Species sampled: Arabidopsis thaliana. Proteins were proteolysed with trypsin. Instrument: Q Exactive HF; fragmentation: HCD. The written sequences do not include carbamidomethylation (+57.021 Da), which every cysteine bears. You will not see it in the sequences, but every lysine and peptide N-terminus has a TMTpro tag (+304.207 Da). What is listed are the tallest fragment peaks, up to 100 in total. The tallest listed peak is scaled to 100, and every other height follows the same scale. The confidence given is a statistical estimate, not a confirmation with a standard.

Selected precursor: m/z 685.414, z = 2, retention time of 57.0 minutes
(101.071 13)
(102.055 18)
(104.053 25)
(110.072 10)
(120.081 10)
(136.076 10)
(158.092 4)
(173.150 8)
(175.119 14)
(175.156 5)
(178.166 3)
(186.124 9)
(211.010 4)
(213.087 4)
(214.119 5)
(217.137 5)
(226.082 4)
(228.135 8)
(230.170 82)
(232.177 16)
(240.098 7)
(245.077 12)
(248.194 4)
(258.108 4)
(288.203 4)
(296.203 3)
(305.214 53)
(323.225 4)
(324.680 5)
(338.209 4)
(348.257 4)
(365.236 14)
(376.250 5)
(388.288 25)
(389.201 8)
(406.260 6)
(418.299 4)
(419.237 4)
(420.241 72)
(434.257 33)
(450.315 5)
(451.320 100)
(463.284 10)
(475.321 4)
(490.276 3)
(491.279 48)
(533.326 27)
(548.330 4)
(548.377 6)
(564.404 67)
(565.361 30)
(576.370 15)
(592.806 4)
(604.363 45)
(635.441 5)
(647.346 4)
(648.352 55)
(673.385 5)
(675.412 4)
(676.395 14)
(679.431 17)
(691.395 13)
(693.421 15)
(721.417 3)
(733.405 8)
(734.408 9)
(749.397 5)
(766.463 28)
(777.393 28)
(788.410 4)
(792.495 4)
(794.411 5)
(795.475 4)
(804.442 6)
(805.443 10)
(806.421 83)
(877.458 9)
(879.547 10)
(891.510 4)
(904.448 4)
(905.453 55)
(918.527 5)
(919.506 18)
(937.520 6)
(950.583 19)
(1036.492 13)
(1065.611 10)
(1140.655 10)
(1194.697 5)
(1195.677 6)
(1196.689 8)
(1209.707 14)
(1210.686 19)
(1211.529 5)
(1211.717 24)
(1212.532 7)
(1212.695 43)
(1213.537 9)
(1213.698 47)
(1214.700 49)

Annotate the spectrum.
  451.320 y1
  564.404 y2
  679.431 y3
  766.463 y4
  879.547 y5
  950.583 y6
  420.241 b1
  491.279 b2
  604.363 b3
  691.395 b4
  806.421 b5
  919.506 b6
  673.385 b4-H2O
  788.410 b5-H2O
  463.284 a2
  576.370 a3
  891.510 a6
  305.214 intact tag

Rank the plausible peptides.
  DALSDLK 0.99
Looks chimeric with: EVDEQMINVQNK [z=3] - b2 533.326, y2 565.361, b3 648.352, y3 693.421, b4 777.393, y4 792.495, b5 905.453, b6 1036.492